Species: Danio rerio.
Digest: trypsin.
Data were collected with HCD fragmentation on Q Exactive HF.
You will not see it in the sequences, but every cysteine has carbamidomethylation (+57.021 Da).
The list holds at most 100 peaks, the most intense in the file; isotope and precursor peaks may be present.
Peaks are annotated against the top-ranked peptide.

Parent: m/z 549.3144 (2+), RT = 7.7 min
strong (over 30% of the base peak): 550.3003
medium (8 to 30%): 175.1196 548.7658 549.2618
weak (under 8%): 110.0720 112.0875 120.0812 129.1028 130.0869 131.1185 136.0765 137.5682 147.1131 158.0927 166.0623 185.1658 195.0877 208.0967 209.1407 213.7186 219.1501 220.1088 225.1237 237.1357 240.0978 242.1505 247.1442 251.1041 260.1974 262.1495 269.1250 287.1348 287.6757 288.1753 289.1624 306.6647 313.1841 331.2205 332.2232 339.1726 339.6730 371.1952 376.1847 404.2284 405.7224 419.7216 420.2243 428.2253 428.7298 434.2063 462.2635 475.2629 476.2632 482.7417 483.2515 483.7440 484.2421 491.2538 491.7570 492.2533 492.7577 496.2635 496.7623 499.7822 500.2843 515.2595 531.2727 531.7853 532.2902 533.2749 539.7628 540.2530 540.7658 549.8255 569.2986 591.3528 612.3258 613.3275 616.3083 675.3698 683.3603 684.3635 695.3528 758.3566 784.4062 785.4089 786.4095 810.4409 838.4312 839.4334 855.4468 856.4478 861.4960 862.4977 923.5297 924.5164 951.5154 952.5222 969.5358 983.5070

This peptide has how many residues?
Length: 9 residues.

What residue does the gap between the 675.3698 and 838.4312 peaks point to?
A residue mass of 163.0633, that of tyrosine (Y), matches the observed gap of 163.0614.

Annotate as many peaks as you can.
147.1131 -> y1 | 260.1974 -> y2 | 591.3528 -> y5 | 861.4960 -> y7 | 499.7822 -> y8++ | 237.1357 -> b2 | 675.3698 -> b6 | 838.4312 -> b7 | 419.7216 -> b7++ | 951.5154 -> b8 | 129.1028 -> y1-H2O | 130.0869 -> y1-NH3 | 209.1407 -> a2 | 810.4409 -> a7 | 110.0720 -> H immonium | 112.0875 -> R-NH3 immonium | 136.0765 -> Y immonium | 420.2243 -> b7++ isotope | 500.2843 -> y8++ isotope | 839.4334 -> b7 isotope | 862.4977 -> y7 isotope | 952.5222 -> b8 isotope

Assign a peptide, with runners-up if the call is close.
VHNRPAYLK (99%)

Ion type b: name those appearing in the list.
b2, b6, b7 and b8.

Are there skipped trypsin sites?
It has none.

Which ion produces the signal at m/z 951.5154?
m/z 951.5154 is labelled b8, which refers to the first 8 residues (VHNRPAYL), charge 1+.

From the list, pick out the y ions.
y1, y2, y5, y7 and y8.